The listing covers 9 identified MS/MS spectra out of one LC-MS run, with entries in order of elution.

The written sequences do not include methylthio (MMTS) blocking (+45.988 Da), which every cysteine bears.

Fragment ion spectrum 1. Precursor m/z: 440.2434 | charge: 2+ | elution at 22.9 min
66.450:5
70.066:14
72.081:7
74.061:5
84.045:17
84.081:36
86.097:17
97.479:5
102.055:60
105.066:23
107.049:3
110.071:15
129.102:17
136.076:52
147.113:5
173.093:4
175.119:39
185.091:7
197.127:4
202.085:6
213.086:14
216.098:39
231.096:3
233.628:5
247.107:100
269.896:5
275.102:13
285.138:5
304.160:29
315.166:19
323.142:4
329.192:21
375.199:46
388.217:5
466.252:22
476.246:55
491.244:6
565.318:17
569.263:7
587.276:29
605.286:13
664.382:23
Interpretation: SQVVHGPR [99%]
Explained peaks: 175.119 = y1, 216.098 = b2, 664.382 = y6, 466.252 = y4, 329.192 = y3, 315.166 = b3, 84.045 = Q-NH3 immonium, 565.318 = y5, 110.071 = H immonium, 70.066 = P immonium, 72.081 = V immonium, 233.628 = y4²⁺, 388.217 = y7-NH3²⁺

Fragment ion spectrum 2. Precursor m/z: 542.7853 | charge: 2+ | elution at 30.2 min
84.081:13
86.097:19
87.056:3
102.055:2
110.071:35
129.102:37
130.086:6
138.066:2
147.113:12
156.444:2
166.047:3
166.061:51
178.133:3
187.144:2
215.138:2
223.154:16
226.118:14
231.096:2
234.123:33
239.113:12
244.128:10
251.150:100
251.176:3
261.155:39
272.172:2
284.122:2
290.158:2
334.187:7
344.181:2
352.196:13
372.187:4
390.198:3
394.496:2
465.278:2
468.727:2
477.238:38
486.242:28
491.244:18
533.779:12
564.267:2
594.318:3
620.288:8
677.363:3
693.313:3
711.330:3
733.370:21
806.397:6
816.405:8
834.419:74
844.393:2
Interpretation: IHTLETENK [99%]
Explained peaks: 251.150 = b2, 834.419 = y7, 261.155 = y2, 477.238 = y8-H2O²⁺, 129.102 = y1-H2O, 110.071 = H immonium, 486.242 = y8²⁺, 733.370 = y6, 86.097 = L/I immonium, 491.244 = y4, 223.154 = a2, 84.081 = K-NH3 immonium, 352.196 = b3, 533.779 = precursor-H2O²⁺, 147.113 = y1, 239.113 = int(HT), 244.128 = y2-NH3, 620.288 = y5, 816.405 = y7-H2O, 334.187 = b3-H2O, 806.397 = b7-H2O, 130.086 = y1-NH3, 372.187 = y3-H2O, 390.198 = y3, 594.318 = b5, 87.056 = N immonium, 677.363 = b6-H2O, 102.055 = E immonium, 231.096 = int(ET), 465.278 = b4, 344.181 = int(TLE), 215.138 = int(TL), 187.144 = int(TL-CO)

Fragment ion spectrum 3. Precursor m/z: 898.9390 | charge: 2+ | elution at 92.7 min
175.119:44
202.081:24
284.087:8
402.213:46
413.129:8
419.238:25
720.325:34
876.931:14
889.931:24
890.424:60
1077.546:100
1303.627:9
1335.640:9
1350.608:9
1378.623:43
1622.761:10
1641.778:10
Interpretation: NSSTSSRPFSVNNPFR [90%]
Explained peaks: 1077.546 = y9, 890.424 = precursor-NH3²⁺, 402.213 = y3-NH3, 175.119 = y1, 1378.623 = b13, 720.325 = b7, 419.238 = y3, 202.081 = b2, 889.931 = precursor-H2O²⁺, 1622.761 = b15

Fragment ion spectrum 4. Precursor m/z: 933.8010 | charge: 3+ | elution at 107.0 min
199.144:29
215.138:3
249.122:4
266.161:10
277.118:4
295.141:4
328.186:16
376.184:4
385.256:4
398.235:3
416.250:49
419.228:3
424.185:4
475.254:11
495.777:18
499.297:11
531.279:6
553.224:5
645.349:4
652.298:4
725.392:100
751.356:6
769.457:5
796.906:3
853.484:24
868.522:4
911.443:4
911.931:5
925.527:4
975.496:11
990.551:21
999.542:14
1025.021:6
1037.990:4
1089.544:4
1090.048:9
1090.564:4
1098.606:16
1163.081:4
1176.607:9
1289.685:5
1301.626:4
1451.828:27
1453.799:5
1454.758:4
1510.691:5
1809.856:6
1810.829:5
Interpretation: VVEFFEVKNDSTDLADHKPENPIR [99%]
Explained peaks: 725.392 = y6, 199.144 = b2, 853.484 = y7, 990.551 = y8, 495.777 = y8²⁺, 328.186 = b3, 975.496 = y17²⁺, 475.254 = b4, 499.297 = y4, 266.161 = int(HK), 1090.048 = y19²⁺ iso1, 1176.607 = y10, 1025.021 = y18²⁺, 1809.856 = b16, 751.356 = b6, 1510.691 = b13, 1289.685 = y11, 424.185 = int(EFF), 645.349 = y11²⁺, 385.256 = y3, 1037.990 = b18²⁺, 1089.544 = y19²⁺, 911.443 = y16²⁺, 277.118 = int(EF), 295.141 = int(FF), 249.122 = int(EF-CO), 1163.081 = y20²⁺, 376.184 = int(VEF), 796.906 = y14²⁺

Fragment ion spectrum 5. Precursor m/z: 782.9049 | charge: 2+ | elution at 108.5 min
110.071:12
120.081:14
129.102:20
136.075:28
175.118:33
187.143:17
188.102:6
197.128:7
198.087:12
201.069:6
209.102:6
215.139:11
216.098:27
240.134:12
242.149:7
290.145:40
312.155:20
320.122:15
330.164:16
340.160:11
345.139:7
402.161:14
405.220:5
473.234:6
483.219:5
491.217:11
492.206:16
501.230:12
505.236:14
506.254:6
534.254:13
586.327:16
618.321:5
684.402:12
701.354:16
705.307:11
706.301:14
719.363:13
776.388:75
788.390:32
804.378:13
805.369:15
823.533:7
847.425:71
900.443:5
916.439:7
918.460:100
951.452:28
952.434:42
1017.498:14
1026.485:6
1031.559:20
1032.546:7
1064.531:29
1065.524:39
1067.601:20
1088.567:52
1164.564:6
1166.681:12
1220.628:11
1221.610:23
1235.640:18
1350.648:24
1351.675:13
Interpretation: LTDFGLAAGTISNER [99%]
Explained peaks: 918.460 = y9, 776.388 = y7, 847.425 = y8, 1088.567 = y11, 175.118 = y1, 1350.648 = y13, 1031.559 = y10, 312.155 = b3-H2O, 1235.640 = y12, 187.143 = a2, 330.164 = b3, 701.354 = y6-H2O, 320.122 = int(DFG), 505.236 = y4, 120.081 = F immonium, 719.363 = y6, 534.254 = b5, 215.139 = b2, 242.149 = int(GLA), 197.128 = b2-H2O, 900.443 = y9-H2O, 618.321 = y5

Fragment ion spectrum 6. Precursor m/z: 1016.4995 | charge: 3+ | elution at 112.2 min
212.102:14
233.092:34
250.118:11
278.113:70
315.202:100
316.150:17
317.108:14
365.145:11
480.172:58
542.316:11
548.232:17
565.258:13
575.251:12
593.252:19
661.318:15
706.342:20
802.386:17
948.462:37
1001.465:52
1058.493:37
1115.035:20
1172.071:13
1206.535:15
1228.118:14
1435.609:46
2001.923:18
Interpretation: YNSDILLINPNLNKNDEEGSESATTPAK [90%]
Explained peaks: 315.202 = y3, 278.113 = b2, 480.172 = b4, 1001.465 = y19²⁺, 1435.609 = y14, 948.462 = y10, 1058.493 = y20²⁺, 706.342 = b6, 1115.035 = y21²⁺, 593.252 = b5, 2001.923 = y19, 316.150 = int(SDI), 1206.535 = y12, 1228.118 = y23²⁺, 212.102 = int(NP), 317.108 = int(NSD), 565.258 = a5, 575.251 = b5-H2O, 365.145 = b3, 250.118 = a2

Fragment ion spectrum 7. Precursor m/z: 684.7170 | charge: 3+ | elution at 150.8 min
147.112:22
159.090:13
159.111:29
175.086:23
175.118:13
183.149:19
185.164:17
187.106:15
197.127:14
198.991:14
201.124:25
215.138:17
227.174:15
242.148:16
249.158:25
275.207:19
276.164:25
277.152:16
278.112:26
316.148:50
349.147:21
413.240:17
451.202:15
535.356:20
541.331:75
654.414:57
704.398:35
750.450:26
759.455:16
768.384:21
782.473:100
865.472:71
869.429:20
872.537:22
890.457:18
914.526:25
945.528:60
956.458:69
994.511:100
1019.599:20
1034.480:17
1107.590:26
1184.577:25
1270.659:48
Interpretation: KGELILQYLEDSQFLKK [99%]
Explained peaks: 782.473 = b7, 994.511 = y8, 541.331 = b5, 865.472 = y7, 945.528 = b8, 654.414 = b6, 1270.659 = y10, 750.450 = y6, 1107.590 = y9, 249.158 = int(YL-CO), 147.112 = y1, 535.356 = y4, 275.207 = y2, 413.240 = int(GELI), 277.152 = int(YL), 242.148 = int(LQ), 227.174 = int(LI)

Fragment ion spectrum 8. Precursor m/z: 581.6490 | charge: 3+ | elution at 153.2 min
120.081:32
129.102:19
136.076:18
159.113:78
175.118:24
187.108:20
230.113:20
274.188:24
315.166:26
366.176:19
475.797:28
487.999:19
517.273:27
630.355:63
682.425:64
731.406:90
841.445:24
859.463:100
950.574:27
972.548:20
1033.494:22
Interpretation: SVQVEDIIQTINEVR [99%]
Explained peaks: 859.463 = y7, 731.406 = y6, 159.113 = a2, 630.355 = y5, 517.273 = y4, 315.166 = b3, 175.118 = y1, 841.445 = y7-H2O, 274.188 = y2, 187.108 = b2, 230.113 = int(QT), 972.548 = y8

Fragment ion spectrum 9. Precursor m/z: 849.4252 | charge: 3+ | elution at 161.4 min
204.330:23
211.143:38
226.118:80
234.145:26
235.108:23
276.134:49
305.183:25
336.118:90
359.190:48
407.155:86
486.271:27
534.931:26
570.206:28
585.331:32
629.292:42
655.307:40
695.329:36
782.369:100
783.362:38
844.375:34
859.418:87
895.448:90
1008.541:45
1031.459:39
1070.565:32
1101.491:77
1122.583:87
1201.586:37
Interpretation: DGYAYLPQFQQLNLLSNEFASK [90%]
Explained peaks: 782.369 = y7, 336.118 = b3, 895.448 = y8, 1122.583 = y10, 407.155 = b4, 226.118 = int(PQ), 276.134 = int(QF), 1008.541 = y9, 211.143 = int(LP), 695.329 = y6, 1070.565 = y18²⁺, 486.271 = int(LPQF), 234.145 = y2, 305.183 = y3, 235.108 = int(YA)
Further peaks fit a co-eluting peptide: IGM[+15.9949]AEEIVPLFQVAWNDAANPDK, charge 3, m/z 848.75; its peaks: 359.190 = y3, 844.375 = y8, 859.418 = b8, 1101.491 = y10

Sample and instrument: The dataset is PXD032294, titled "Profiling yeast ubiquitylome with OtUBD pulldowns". The sample analysed here came from Saccharomyces cerevisiae. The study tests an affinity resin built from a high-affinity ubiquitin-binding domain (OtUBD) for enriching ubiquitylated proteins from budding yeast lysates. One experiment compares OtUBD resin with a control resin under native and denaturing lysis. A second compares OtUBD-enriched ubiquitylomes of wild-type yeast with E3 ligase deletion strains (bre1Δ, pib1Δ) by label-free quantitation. Digestion was done with trypsin. Instrument for these spectra: Q Exactive.